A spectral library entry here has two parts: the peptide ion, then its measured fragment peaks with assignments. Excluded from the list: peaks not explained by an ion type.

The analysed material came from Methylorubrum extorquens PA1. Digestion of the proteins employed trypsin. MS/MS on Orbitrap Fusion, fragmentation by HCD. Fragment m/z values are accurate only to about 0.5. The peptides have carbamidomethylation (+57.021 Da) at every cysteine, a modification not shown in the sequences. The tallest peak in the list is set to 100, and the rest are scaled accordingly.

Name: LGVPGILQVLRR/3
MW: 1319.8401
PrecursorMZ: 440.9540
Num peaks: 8
143.1 5 a2
171.1 4 b2
175.0 8 y1
351.3 26 y9 3+
393.0 6 y6 2+
478.0 24 y8 2+
526.6 100 y9 2+
604.7 19 y11 2+
How sure: 0.99

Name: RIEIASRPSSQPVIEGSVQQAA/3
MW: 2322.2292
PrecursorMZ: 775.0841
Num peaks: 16
161.1 9 y2
271.1 19 y3-H2O
289.2 16 y3
399.3 12 b3
603.4 23 y6
613.4 33 b11 2+
711.6 52 b13 2+
721.7 51 b20 3+
745.7 86 b21 3+
768.2 92 b14 2+
832.6 63 b15 2+
861.1 17 b16 2+
904.6 73 b17 2+
954.2 100 b18 2+
993.6 10 b9-NH3
1018.2 49 b19 2+
How sure: 0.99

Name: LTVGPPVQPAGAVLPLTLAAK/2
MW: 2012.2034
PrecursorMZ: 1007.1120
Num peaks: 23
402.4 6 y4
450.4 8 b5-H2O
503.4 8 y5
636.5 4 a7
646.5 9 b7-H2O
664.6 5 b7
713.6 21 y7
714.5 6 y7 13C
774.7 11 b8-H2O
792.7 9 b8
793.7 5 b8 13C
822.4 100 y17 2+
826.8 5 y8
850.8 34 y18 2+
889.5 5 b9
925.7 6 y9
1053.9 12 y11
1054.9 7 y11 13C
1221.9 40 y13
1222.9 25 y13 13C
1301.0 4 b14
1333.0 4 y14-NH3
1350.0 6 y14
How sure: 0.99